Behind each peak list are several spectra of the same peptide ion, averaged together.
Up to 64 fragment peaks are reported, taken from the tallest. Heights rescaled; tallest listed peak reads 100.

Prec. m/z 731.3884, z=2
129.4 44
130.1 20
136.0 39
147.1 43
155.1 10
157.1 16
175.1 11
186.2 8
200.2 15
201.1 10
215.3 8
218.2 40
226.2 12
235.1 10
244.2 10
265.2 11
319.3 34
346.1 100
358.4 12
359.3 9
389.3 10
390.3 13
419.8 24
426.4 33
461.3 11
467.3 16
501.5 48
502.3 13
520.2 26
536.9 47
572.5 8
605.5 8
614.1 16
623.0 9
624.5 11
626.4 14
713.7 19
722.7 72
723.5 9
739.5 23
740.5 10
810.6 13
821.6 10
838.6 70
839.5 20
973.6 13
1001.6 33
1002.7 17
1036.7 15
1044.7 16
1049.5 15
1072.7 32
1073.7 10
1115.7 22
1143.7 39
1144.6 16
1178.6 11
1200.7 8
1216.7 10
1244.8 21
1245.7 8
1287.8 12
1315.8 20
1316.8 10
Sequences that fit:
#1 RPGDAEIVYAATAK, probability 99%
Mods: none | Monoisotopic mass: 1460.7623 Da | Matched intensity: 71%
Annotation: 129.4 -> a1 or y1-H2O, 136.0 -> Y immonium, 147.1 -> y1, 200.2 -> y2-H2O, 218.2 -> y2, 226.2 -> a2, 319.3 -> y3, 390.3 -> y4, 419.8 -> b8^2, 426.4 -> b4, 461.3 -> y5, 501.5 -> b9^2, 536.9 -> b10^2, 572.5 -> b11^2, 623.0 -> b12^2, 624.5 -> y6, 626.4 -> b6, 722.7 -> precursor-H2O^2, 723.5 -> y7, 739.5 -> b7, 740.5 -> b7+i, 821.6 -> b8-NH3, 838.6 -> b8, 839.5 -> b8+i, 973.6 -> a9, 1001.6 -> b9, 1002.7 -> b9+i, 1036.7 -> y10, 1044.7 -> a10, 1072.7 -> b10, 1073.7 -> b10+i, 1115.7 -> a11, 1143.7 -> b11, 1144.6 -> b11+i, 1216.7 -> a12, 1244.8 -> b12, 1245.7 -> b12+i, 1287.8 -> y13-H2O or a13, 1315.8 -> b13, 1316.8 -> b13+i

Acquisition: The origin of the sample is Zea mays. The spectra were recorded with HCD fragmentation. Low-resolution MS/MS; allow 0.5 m/z on fragment masses.